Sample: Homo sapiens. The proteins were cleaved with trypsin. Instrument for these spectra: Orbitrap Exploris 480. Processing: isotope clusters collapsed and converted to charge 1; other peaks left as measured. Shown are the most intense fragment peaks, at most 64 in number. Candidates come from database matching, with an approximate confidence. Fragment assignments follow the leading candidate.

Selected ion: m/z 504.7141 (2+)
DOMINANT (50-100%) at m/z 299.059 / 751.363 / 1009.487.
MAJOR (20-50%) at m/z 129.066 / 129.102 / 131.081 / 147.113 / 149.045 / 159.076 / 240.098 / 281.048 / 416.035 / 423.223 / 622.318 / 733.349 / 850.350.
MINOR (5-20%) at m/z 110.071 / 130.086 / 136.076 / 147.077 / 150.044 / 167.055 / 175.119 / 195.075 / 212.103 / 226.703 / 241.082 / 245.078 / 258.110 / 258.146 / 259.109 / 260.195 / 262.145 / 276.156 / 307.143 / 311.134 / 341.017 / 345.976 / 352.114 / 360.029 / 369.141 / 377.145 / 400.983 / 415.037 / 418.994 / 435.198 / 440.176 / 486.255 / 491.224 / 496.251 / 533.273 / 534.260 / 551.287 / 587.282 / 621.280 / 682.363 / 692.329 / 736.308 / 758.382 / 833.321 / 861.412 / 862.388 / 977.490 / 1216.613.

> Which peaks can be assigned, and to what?
| m/z | ion |
|---|---|
| 147.113 | y1+ +K |
| 307.143 | y2+ +C[Carbamidomethyl] |
| 435.198 | y3+ +Q |
| 621.280 | y4+ +W |
| 736.308 | y5+ +D |
| 850.350 | y6+ +N |
| 159.076 | b2+ +SA |
| 129.102 | y1-H2O+ |
| 130.086 | y1-NH3+ |
| 833.321 | y6-NH3+ |
| 131.081 | a2+ |

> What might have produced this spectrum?
SANDWQC[Carbamidomethyl]K
Estimated probability: 0.99

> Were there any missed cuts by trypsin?
No, none.